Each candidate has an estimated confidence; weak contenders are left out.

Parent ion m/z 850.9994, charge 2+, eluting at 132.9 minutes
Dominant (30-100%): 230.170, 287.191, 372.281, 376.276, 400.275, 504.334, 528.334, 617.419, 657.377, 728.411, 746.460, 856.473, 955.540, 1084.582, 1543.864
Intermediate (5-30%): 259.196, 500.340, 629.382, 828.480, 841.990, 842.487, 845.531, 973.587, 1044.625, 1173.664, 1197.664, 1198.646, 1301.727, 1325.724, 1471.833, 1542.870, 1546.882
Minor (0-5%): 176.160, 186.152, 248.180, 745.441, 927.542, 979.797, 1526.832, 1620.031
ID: (tmt)-GIQEAQVELQK(tmt)
Match confidence: 99%
Elemental formula: C69[13C]8H131N17[15N]2O23 | Mass error: -1.9 ppm | Share of listed intensity explained: 85% | Cleavages seen: 10 of 10 | Neutral mass: 1699.984 Da | Order taken from the database: none
Annotation: 230.170 -> cleaved tag, 259.196 -> a1, 287.191 -> b1, 372.281 -> a2, 376.276 -> y1, 400.275 -> b2, 500.340 -> a3, 504.334 -> y2, 528.334 -> b3, 617.419 -> y3, 629.382 -> a4, 657.377 -> b4, 728.411 -> b5, 746.460 -> y4, 828.480 -> a6, 841.990 -> parent-H2O(2+), 842.487 -> parent-NH3(2+), 845.531 -> y5, 856.473 -> b6, 927.542 -> a7, 955.540 -> b7, 973.587 -> y6, 1044.625 -> y7, 1084.582 -> b8, 1173.664 -> y8, 1197.664 -> b9, 1301.727 -> y9, 1325.724 -> b10

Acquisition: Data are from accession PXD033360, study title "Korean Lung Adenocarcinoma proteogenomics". Derived from Homo sapiens. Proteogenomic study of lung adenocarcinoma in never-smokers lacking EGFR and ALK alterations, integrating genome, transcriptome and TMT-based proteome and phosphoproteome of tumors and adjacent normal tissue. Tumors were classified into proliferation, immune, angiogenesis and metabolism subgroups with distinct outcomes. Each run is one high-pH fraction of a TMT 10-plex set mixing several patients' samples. Conditions of this sample: material: lung tissue; clinical group: never-smoker lung adenocarcinoma without EGFR or ALK alteration; extract: tryptic peptides, high-pH reversed-phase fraction, global proteome; fraction: 11. Cleaved with trypsin. Fragmentation was carried out by HCD, with Q Exactive as the instrument.